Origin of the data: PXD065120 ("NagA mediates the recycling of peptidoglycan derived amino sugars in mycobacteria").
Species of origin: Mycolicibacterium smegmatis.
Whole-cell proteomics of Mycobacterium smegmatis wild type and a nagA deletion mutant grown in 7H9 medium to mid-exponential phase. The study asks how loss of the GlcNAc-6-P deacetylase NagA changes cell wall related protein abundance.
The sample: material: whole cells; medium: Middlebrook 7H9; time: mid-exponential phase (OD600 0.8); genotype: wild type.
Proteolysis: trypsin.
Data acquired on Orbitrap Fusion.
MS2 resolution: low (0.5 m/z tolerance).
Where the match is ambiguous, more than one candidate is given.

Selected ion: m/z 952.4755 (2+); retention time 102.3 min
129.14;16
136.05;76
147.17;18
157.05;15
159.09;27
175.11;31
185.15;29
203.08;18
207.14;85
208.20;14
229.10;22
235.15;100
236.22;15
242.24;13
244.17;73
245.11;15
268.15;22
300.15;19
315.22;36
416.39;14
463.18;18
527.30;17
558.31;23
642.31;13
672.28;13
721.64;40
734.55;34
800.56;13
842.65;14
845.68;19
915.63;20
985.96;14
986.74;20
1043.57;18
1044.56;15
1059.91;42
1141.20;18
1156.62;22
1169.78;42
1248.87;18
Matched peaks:
147.17,y1
244.17,y2
315.22,y3
558.31,y5
800.56,y7
915.63,y8
1043.57,y9
1156.62,y10
721.64,y13(2+)
235.15,b2
463.18,b4
129.14,y1-18
207.14,a2
159.09,imm W
Best match: YAIDPSTLQDELGWAPK
Estimated confidence: high, 99%
Other contenders: n/a
Mods: none; Mass error: +0.1 ppm; Matched intensity: 46%; Bond coverage: 10 of 16; Protein match: dTDP-glucose 4,6-dehydratase (rmlB, A0QSK6); Protein positions: 277-293